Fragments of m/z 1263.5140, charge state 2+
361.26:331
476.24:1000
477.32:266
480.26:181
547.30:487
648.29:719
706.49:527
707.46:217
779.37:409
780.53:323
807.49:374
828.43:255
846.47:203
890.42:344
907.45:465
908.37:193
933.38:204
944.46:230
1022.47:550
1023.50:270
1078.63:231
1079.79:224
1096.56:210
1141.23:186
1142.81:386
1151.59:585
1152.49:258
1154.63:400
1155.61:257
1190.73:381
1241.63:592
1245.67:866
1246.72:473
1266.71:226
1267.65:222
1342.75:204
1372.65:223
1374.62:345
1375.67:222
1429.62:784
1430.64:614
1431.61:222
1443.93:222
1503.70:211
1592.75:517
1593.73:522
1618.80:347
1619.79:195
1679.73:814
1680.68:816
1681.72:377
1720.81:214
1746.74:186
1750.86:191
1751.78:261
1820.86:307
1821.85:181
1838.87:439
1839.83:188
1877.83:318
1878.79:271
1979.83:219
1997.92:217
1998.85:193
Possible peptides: {"GAITGQC[Carbamidomethyl]SASYYDEDQMTAN[Deamidated]GER selected as M+1": "strong, 85%"}
Modifications: carbamidomethylation on C7 and deamidation on N20
Formula: C101H153N29O43S2
Monoisotopic mass: 2524.0118 Da
Protein: Probable endolytic peptidoglycan transglycosylase RlpA (rlpA, U1FE69)
Residues: 509-531
Species: Cutibacterium granulosum
Measured neutral mass: 2525.013 Da (M+1 peak)
Order not fixed by the main ion series: G1-I3, T4-Q6, C7-S8, G21-R23
Fragment annotation:
361.26:331 "y3"
476.24:1000 "y4"
477.32:266 "y4 13C"
480.26:181 "n/a"
547.30:487 "y5"
648.29:719 "y6"
706.49:527 "n/a"
707.46:217 "n/a"
779.37:409 "y7"
780.53:323 "n/a"
807.49:374 "n/a"
828.43:255 "b9-H2O"
846.47:203 "b9"
890.42:344 "y8-NH3"
907.45:465 "y8"
908.37:193 "y8 13C"
933.38:204 "b10"
944.46:230 "n/a"
1022.47:550 "y9"
1023.50:270 "y9 13C"
1078.63:231 "b11-H2O"
1079.79:224 "n/a"
1096.56:210 "b11"
1141.23:186 "n/a"
1142.81:386 "y20²⁺"
1151.59:585 "y10"
1152.49:258 "y10 13C"
1154.63:400 "n/a"
1155.61:257 "n/a"
1190.73:381 "n/a"
1241.63:592 "n/a"
1245.67:866 "n/a"
1246.72:473 "n/a"
1266.71:226 "y11"
1267.65:222 "y11 13C"
1342.75:204 "n/a"
1372.65:223 "n/a"
1374.62:345 "b13"
1375.67:222 "b13 13C"
1429.62:784 "y12"
1430.64:614 "y12 13C"
1431.61:222 "n/a"
1443.93:222 "n/a"
1503.70:211 "b14"
1592.75:517 "y13"
1593.73:522 "y13 13C"
1618.80:347 "b15"
1619.79:195 "b15 13C"
1679.73:814 "y14"
1680.68:816 "y14 13C"
1681.72:377 "n/a"
1720.81:214 "n/a"
1746.74:186 "b16"
1750.86:191 "y15"
1751.78:261 "n/a"
1820.86:307 "n/a"
1821.85:181 "n/a"
1838.87:439 "n/a"
1839.83:188 "n/a"
1877.83:318 "b17"
1878.79:271 "b17 13C"
1979.83:219 "y17-H2O"
1997.92:217 "y17"
1998.85:193 "y17 13C"

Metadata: Source organism: Cutibacterium granulosum DSM 20700. enzyme=trypsin. Instrument: Orbitrap Fusion Lumos, CID. Fragment m/z values are accurate only to about 0.5.